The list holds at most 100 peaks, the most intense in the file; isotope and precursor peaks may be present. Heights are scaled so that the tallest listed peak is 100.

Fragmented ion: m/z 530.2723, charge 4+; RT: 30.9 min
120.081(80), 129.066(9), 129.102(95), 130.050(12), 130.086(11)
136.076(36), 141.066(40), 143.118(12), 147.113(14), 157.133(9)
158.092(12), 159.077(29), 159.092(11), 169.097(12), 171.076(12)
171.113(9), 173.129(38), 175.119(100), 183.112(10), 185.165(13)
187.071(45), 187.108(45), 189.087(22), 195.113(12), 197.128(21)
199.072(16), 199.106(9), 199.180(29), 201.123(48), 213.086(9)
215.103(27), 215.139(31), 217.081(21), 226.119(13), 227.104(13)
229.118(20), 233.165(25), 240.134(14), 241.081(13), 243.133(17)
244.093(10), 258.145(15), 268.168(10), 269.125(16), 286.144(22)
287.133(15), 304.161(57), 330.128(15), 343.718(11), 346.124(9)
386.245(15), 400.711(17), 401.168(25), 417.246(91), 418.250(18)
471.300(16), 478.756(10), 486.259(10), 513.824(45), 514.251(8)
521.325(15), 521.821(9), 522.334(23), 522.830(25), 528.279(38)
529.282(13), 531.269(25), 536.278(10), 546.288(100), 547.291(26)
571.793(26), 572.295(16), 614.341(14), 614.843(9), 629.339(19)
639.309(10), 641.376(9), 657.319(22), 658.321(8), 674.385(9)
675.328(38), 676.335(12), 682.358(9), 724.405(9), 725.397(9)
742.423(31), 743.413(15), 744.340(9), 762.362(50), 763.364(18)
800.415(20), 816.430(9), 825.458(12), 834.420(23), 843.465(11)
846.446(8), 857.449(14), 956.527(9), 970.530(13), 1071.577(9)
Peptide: ADVDLTKRAGDLTSEELER (prob. 0.99)
Calculated monoisotopic mass: 2117.0600 Da; Error: +0.0 ppm; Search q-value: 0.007; Source protein: 40S ribosomal protein S18 (AA0117_g1070, A0A177DXZ8)
Annotation: y1-NH3 = 158.092 | a2 = 159.077 | y1 = 175.119 | b2 = 187.071 | internal AGD = 244.093 | a3 = 258.145 | y2-NH3 = 287.133 | y2 = 304.161 | internal DVD = 330.128 | internal SEE = 346.124 | b4 = 401.168 | y3 = 417.246 | y3 iso1 = 418.250 | a5 = 486.259 | b5 = 514.251 | y4-H2O = 528.279 | y4-H2O iso1 = 529.282 | y4 = 546.288 | y4 iso1 = 547.291 | b11²⁺ = 571.793 | b11²⁺ iso1 = 572.295 | y5-H2O = 657.319 | y5-H2O iso1 = 658.321 | y5 = 675.328 | y5 iso1 = 676.335 | y6 = 762.362 | y6 iso1 = 763.364 | b9 = 970.530

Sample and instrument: Sample details: organism: Alternaria alternata; material: resting conidia. Proteins were digested with trypsin. MS used: Q Exactive.